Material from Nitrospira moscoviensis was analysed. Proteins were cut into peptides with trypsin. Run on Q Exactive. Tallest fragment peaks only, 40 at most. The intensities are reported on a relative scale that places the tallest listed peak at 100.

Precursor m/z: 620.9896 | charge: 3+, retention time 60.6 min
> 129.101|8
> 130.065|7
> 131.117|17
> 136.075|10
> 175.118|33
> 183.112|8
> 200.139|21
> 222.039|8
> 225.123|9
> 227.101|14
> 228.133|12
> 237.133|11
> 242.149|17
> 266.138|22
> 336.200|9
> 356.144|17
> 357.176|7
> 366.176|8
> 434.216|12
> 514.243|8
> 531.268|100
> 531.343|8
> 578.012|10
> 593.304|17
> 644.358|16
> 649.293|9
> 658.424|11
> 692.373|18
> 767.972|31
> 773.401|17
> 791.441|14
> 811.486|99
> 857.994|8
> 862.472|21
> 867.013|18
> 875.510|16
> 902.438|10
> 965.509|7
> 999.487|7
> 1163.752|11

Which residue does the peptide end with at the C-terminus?
Arginine (R)

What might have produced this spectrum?
NLEVHVVAPEEIPMQR
Estimated probability: 0.99

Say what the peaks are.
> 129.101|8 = unknown
> 130.065|7 = unknown
> 131.117|17 = unknown
> 136.075|10 = unknown
> 175.118|33 = y1
> 183.112|8 = unknown
> 200.139|21 = a2
> 222.039|8 = unknown
> 225.123|9 = unknown
> 227.101|14 = PE internal
> 228.133|12 = b2
> 237.133|11 = VH internal
> 242.149|17 = unknown
> 266.138|22 = y4(2+)
> 336.200|9 = VHV internal
> 356.144|17 = PEE internal
> 357.176|7 = b3
> 366.176|8 = EVH internal
> 434.216|12 = y3
> 514.243|8 = y4-NH3
> 531.268|100 = y4
> 531.343|8 = unknown
> 578.012|10 = unknown
> 593.304|17 = b5
> 644.358|16 = y5
> 649.293|9 = unknown
> 658.424|11 = unknown
> 692.373|18 = b6
> 767.972|31 = unknown
> 773.401|17 = y6
> 791.441|14 = b7
> 811.486|99 = unknown
> 857.994|8 = unknown
> 862.472|21 = b8
> 867.013|18 = unknown
> 875.510|16 = unknown
> 902.438|10 = y7
> 965.509|7 = unknown
> 999.487|7 = y8
> 1163.752|11 = unknown